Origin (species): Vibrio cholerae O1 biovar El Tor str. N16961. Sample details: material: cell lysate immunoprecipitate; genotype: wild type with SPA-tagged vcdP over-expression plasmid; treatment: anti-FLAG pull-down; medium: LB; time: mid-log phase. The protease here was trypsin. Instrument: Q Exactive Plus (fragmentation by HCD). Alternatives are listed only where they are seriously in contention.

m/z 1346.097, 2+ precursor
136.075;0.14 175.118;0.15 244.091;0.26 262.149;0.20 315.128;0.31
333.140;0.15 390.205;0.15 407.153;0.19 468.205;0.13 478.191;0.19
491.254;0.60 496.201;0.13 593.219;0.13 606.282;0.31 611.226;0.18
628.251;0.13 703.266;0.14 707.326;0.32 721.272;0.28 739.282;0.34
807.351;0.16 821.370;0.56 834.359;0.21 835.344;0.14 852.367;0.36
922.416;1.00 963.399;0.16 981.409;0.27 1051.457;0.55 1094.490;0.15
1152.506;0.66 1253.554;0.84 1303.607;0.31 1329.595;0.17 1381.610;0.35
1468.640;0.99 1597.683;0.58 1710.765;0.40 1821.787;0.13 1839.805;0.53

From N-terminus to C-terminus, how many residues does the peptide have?
Length: 24 residues.

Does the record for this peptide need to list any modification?
No modifications to list.

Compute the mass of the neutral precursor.
2690.179 Da [(m/z − 1.00728) × 2].

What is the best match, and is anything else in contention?
* SSSAYDQIELESQTTETNTDTQSR (confidence 0.99)

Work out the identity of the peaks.
175.12 is y_1+; 262.15 is y_2+; 390.21 is y_3+; 491.25 is y_4+; 606.28 is y_5+; 707.33 is y_6+; 821.37 is y_7+; 922.42 is y_8+; 1051.46 is y_9+; 1152.51 is y_10+; 1253.55 is y_11+; 1381.61 is y_12+; 1468.64 is y_13+; 1597.68 is y_14+; 1710.77 is y_15+; 1839.81 is y_16+; 333.14 is b_4+; 496.20 is b_5+; 611.23 is b_6+; 739.28 is b_7+; 852.37 is b_8+; 981.41 is b_9+; 1094.49 is b_10+; 1821.79 is y_16-H2O+; 244.09 is b_3-H2O+; 315.13 is b_4-H2O+; 478.19 is b_5-H2O+; 593.22 is b_6-H2O+; 721.27 is b_7-H2O+; 834.36 is b_8-H2O+; 835.34 is b_8-NH3+; 963.40 is b_9-H2O+; 468.21 is a_5+; 407.15 is int(YDQ); 136.08 is immonium Y

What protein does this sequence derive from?
Protein HflK (hflK, Q9KV09), residues 364 to 387.

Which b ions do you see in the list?
b4, b5, b6, b7, b8, b9 and b10.

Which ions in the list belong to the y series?
y1, y2, y3, y4, y5, y6, y7, y8, y9, y10, y11, y12, y13, y14, y15 and y16.